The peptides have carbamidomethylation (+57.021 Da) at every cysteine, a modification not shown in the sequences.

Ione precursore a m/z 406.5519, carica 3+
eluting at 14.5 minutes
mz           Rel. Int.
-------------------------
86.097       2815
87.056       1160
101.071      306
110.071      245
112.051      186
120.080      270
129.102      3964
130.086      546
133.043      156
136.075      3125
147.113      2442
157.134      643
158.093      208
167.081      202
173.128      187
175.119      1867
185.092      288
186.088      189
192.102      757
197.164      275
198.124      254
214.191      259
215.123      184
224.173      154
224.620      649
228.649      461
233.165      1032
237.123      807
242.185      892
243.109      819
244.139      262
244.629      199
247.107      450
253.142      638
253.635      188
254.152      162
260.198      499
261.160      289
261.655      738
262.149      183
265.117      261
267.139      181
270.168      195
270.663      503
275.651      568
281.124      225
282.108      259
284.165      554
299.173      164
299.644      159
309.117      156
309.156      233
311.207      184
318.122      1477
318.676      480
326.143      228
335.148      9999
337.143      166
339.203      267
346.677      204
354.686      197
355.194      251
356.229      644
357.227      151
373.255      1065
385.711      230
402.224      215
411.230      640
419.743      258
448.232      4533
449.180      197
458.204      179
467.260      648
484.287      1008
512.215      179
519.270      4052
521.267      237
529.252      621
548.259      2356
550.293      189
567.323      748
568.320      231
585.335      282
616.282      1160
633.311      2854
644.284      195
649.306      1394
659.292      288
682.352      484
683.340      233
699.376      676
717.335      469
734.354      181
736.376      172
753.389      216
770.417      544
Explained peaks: 86.097 = immonium L/I, 87.056 = immonium N, 101.071 = immonium Q, 133.043 = immonium C(cam), 158.093 = y1-NH3, 175.119 = y1, 186.088 = NA internal, 214.191 = a2, 224.173 = b2-H2O, 224.620 = y3^2, 242.185 = b2, 243.109 = NQ internal, 284.165 = b5-H2O^2, 299.173 = NAI internal, 318.122 = y2-NH3, 335.148 = y2, 339.203 = b3-NH3, 356.229 = b3, 385.711 = b7^2, 448.232 = y3, 467.260 = b4-NH3, 484.287 = b4, 519.270 = y4, 567.323 = b5-H2O, 585.335 = b5, 616.282 = y5-NH3, 633.311 = y5, 682.352 = b6-NH3, 699.376 = b6, 717.335 = y6-NH3, 734.354 = y6, 753.389 = b7-NH3, 770.417 = b7
Putative peptide: KINQTNAICR
Confidence: 0.99
Mods: only the fixed ones
Mass error: -0.6 ppm
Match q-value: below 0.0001
From protein: glutathione transferase (100115470, A0A7M7TEH3)
Position in protein: 60-69
Organism: Nasonia vitripennis
Precursor neutral mass: 1216.634 Da

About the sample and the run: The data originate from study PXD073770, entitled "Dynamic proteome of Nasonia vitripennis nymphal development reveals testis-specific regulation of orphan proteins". Organism(s): Nasonia vitripennis. Proteins were cut into peptides with trypsin. Instrument: Q Exactive HF.